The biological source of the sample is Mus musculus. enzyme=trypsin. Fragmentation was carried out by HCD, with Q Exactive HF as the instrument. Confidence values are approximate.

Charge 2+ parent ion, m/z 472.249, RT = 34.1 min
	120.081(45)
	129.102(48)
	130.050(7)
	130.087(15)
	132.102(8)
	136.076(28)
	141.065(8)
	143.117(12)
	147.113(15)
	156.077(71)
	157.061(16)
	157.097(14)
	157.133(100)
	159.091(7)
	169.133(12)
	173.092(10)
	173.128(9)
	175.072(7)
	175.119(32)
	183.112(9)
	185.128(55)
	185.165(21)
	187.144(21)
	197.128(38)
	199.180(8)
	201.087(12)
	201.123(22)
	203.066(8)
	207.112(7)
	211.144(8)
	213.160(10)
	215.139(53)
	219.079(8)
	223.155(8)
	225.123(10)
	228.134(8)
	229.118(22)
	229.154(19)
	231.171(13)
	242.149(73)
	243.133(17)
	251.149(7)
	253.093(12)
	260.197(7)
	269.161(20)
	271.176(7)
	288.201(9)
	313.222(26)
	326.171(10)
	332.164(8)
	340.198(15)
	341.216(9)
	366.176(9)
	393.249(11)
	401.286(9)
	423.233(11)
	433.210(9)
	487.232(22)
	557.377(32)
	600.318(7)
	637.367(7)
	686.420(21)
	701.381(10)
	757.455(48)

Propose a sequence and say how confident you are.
{"ELTLM(ox)ALH": "99%"}

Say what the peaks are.
y1 (156.08), y2 (269.16), y3 (340.20), y4 (487.23), y5 (600.32), b2 (243.13), y2-H2O (251.15), y4-CH4SO (423.23), y6-CH4SO (637.37), b2-H2O (225.12), b3-H2O (326.17), a2 (215.14)

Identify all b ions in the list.
b2.

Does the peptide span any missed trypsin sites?
Zero.

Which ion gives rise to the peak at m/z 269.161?
The ion observed at m/z 269.161 is y2. It represents the last 2 residues (LH), charge 1+.